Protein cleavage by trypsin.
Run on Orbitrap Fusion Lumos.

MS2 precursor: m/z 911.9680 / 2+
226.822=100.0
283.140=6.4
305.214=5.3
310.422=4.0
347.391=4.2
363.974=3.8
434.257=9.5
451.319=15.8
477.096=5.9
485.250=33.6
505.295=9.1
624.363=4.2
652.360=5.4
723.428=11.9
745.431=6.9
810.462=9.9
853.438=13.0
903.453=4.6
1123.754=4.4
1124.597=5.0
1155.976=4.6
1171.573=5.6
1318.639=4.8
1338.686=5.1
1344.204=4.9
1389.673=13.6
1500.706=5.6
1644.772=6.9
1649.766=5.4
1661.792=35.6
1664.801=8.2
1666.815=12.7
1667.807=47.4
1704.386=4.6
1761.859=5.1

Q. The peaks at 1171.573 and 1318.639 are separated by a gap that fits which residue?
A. The residue matching the gap of 147.066 is phenylalanine (F), residue mass 147.068.

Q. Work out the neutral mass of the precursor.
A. The value is 1821.921 Da, the product of (m/z − 1.00728) and 2.

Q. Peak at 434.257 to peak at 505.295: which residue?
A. For a gap of 71.038, the match is alanine (A), with residue mass 71.037.

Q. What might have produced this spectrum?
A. [TMTpro]-EAFSNVTAVDFYR 0.99

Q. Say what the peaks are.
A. 485.25 y3 | 1389.67 y12 | 853.44 b5 | 434.26 b1 | 505.30 b2 | 1171.57 y10 | 652.36 b3 | 305.21 tag ion | 1338.69 b10 | 1124.60 b8 | 1318.64 y11 | 903.45 precursor-NH3(2+) | 624.36 a3

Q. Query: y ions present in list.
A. y3, y10, y11 and y12.